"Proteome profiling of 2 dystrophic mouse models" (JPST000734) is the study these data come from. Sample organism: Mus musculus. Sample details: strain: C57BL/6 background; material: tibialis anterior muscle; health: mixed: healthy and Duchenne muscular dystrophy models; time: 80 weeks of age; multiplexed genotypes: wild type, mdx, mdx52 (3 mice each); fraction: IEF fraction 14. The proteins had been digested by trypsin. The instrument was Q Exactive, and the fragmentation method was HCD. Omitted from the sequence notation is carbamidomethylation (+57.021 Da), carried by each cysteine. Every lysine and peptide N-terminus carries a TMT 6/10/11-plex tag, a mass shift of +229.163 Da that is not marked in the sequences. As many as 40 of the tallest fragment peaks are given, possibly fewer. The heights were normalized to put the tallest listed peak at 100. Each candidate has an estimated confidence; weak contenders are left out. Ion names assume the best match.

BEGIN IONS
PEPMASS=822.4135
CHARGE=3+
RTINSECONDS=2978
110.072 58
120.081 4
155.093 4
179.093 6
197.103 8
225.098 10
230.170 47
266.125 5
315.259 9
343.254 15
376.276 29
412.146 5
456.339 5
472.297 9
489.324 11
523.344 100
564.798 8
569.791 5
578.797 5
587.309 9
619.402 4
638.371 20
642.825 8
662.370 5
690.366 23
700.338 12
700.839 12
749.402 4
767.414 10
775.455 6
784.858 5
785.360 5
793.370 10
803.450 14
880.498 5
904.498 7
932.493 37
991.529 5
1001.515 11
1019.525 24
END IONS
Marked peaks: 110.07 [imm H] | 120.08 [imm F] | 197.10 [SH-CO internal] | 225.10 [SH internal] | 230.17 [cleaved tag] | 266.13 [HQ internal] | 315.26 [a1] | 343.25 [b1] | 376.28 [y1] | 472.30 [b2] | 523.34 [y2] | 569.79 [b7-H2O^2+] | 578.80 [b7^2+] | 638.37 [y3] | 642.83 [b8^2+] | 662.37 [a3] | 690.37 [b3] | 700.34 [b9^2+] | 700.84 [b9^2+ 13C] | 749.40 [y4-H2O] | 767.41 [y4] | 775.46 [a4] | 784.86 [b11-NH3^2+] | 785.36 [b11-NH3^2+ 13C] | 793.37 [b11^2+] | 803.45 [b4] | 880.50 [y5] | 904.50 [a5] | 932.49 [b5] | 991.53 [a6] | 1001.52 [b6-H2O] | 1019.53 [b6]
Peptide: IEW[Dioxidation]LESHQDADIEDFK (highly likely)
Formula: C104[13C]8H167N23[15N]2O37 | Theoretical neutral mass: 2464.2164 Da | Precursor mass error: +0.9 ppm | Cleavages seen: 14 of 15 | Species: Mus musculus | Order not fixed by the main ion series: A10-D11